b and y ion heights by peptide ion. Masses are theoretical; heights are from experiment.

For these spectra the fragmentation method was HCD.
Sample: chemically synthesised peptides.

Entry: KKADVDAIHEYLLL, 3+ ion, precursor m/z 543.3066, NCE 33
129.102:28 [b2++]
132.102:100 [y1]
222.134:1 [b4++]
245.186:22 [y2]
257.197:7 [b2]
271.668:1 [b5++]
328.234:2 [b3]
329.182:1 [b6++]
364.701:1 [b7++]
443.261:3 [b4]
489.772:22 [b9++]
542.330:3 [b5]
554.293:74 [b10++]
635.825:72 [b11++]
657.357:3 [b6]
692.367:45 [b12++]
728.394:2 [b7]
748.909:9 [b13++]
750.409:1 [y13++]
841.478:6 [b8]
978.537:2 [b9]
1107.579:1 [b10]

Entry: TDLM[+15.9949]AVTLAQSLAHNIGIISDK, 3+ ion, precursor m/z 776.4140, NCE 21
147.113:2 [y1]
217.082:16 [b2]
330.166:22 [b3]
349.172:4 [y3]
462.256:2 [y4]
477.201:30 [b4]
498.777:2 [y9++]
534.296:3 [y10++]
548.238:24 [b5]
632.361:4 [y6]
634.354:5 [y12++]
647.307:26 [b6]
698.383:8 [y13++]
733.902:22 [y14++]
748.355:6 [b7]
790.444:23 [y15++]
840.968:100 [y16++]
848.440:3 [b16++]
859.488:2 [y8]
861.439:4 [b8]
890.502:66 [y17++]
926.020:98 [y18++]
932.476:1 [b9]
996.547:2 [y9]
999.538:54 [y19++]
1033.551:4 [b20++]
1056.080:17 [y20++]
1067.584:2 [y10]
1113.594:3 [y21++]
1267.700:2 [y12]

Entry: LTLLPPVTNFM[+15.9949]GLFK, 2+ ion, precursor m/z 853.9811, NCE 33
147.113:8 [y1]
215.139:22 [b2]
294.181:14 [y2]
328.223:23 [b3]
441.307:5 [b4]
585.305:8 [y10++]
633.831:100 [y11++]
973.481:15 [y8]
1169.602:17 [y10]
1266.655:77 [y11]

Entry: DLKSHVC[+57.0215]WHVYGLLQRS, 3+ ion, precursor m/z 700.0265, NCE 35
106.050:10 [y1]
229.118:15 [b2]
262.151:5 [y2]
357.213:4 [b3]
420.705:2 [b7++]
444.245:12 [b4]
503.294:13 [y4]
536.799:13 [y9++]
581.304:8 [b5]
582.274:35 [b9++]
616.378:5 [y5]
629.838:4 [y10++]
631.809:9 [b10++]
673.399:46 [y6]
680.373:7 [b6]
709.854:8 [y11++]
741.851:2 [b12++]
759.388:12 [y12++]
798.393:5 [b13++]
827.917:16 [y13++]
836.462:100 [y7]
840.403:4 [b7]
871.433:23 [y14++]
935.531:42 [y8]
1026.483:5 [b8]
1072.590:11 [y9]
1163.542:2 [b9]
1258.669:4 [y10]

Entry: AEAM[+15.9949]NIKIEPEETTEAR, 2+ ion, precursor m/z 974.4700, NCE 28
175.119:3 [y1]
201.087:2 [b2]
246.156:17 [y2]
272.124:6 [b3]
419.159:7 [b4]
476.246:2 [y4]
533.202:13 [b5]
577.294:12 [y5]
646.286:42 [b6]
651.830:6 [y11++]
706.337:10 [y6]
708.372:2 [y12++]
765.394:8 [y13++]
774.381:9 [b7]
835.379:2 [y7]
838.912:13 [y14++]
874.430:55 [y15++]
887.466:36 [b8]
932.432:100 [y8]
938.951:2 [y16++]
1016.508:37 [b9]
1061.475:79 [y9]
1174.559:58 [y10]
1302.654:68 [y11]
1415.738:8 [y12]
1529.781:3 [y13]

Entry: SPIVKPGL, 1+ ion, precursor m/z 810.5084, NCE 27
286.176:12 [y3]
298.176:70 [b3]
397.245:100 [b4]
414.271:30 [y4]
513.340:8 [y5]
525.340:50 [b5]

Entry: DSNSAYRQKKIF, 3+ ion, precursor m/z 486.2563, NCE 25
166.086:11 [y1]
203.066:26 [b2]
279.170:4 [y2]
317.109:2 [b3]
404.141:2 [b4]
407.265:2 [y3]
410.264:3 [y6++]
475.178:1 [b5]
491.795:13 [y7++]
527.314:21 [y8++]
535.360:1 [y4]
570.830:55 [y9++]
589.799:5 [b10++]
627.851:100 [y10++]
646.341:11 [b11++]
671.367:13 [y11++]
982.583:1 [y7]

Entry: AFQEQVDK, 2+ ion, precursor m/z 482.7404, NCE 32
147.113:29 [y1]
219.113:31 [b2]
262.140:40 [y2]
347.171:6 [b3]
361.208:26 [y3]
373.688:6 [y6++]
447.222:10 [y7++]
489.267:23 [y4]
618.309:56 [y5]
746.368:100 [y6]
893.436:11 [y7]

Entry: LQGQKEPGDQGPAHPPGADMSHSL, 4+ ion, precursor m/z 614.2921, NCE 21
110.071:1 [imm H]
219.134:1 [y2]
242.150:26 [b2]
299.171:1 [b3]
356.193:1 [y3]
391.214:1 [b7++]
439.540:1 [y13+++]
443.225:2 [y4]
477.238:5 [b9++]
481.904:1 [b14+++]
501.233:1 [y15+++]
506.232:9 [y10++]
514.255:1 [b15+++]
539.576:1 [y16+++]
541.267:4 [b10++]
569.778:3 [b11++]
574.265:1 [y5]
590.934:9 [y18+++]
610.280:35 [y12++]
627.634:1 [b19+++]
633.948:1 [y19+++]
658.806:6 [y13++]
676.646:4 [y20+++]
684.367:3 [b6]
687.317:11 [y14++]
719.332:2 [y21+++]
722.352:7 [b14++]
738.340:100 [y22+++]
746.012:2 [b22+++]
751.346:4 [y15++]
781.026:6 [y23+++]
808.860:1 [y16++]
837.370:1 [y17++]
885.897:4 [y18++]
914.404:1 [y9]
950.418:1 [y19++]
953.469:2 [b9]
1011.456:1 [y10]

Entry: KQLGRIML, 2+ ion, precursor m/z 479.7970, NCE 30
132.102:9 [y1]
257.161:10 [b2]
263.142:5 [y2]
292.187:3 [b5++]
348.729:3 [b6++]
370.245:6 [b3]
414.250:17 [b7++]
415.749:2 [y7++]
427.266:1 [b4]
532.328:1 [y4]
583.367:2 [b5]
589.349:34 [y5]
696.452:2 [b6]
702.433:100 [y6]
827.492:3 [b7]
830.492:87 [y7]

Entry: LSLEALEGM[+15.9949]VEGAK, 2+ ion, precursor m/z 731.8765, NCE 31
147.113:14 [y1]
201.123:49 [b2]
218.150:4 [y2]
275.171:30 [y3]
314.207:8 [b3]
404.214:21 [y4]
443.250:19 [b4]
475.237:2 [y9++]
503.282:15 [y5]
510.755:3 [y10++]
514.287:28 [b5]
575.276:3 [y11++]
627.371:8 [b6]
631.818:5 [y12++]
650.318:9 [y6]
707.339:87 [y7]
756.414:4 [b7]
813.435:1 [b8]
836.382:100 [y8]
949.466:76 [y9]
1020.503:85 [y10]
1149.546:43 [y11]
1262.630:10 [y12]
1349.662:7 [y13]

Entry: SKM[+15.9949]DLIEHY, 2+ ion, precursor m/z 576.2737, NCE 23
182.081:6 [y1]
216.134:68 [b2]
319.140:44 [y2]
363.170:10 [b3]
417.207:1 [b7++]
448.183:26 [y3]
468.710:3 [y7++]
478.197:12 [b4]
485.737:100 [b8++]
532.758:17 [y8++]
561.267:23 [y4]
591.281:13 [b5]
674.351:14 [y5]
704.365:17 [b6]
789.378:31 [y6]
833.407:26 [b7]
936.413:78 [y7]
970.466:5 [b8]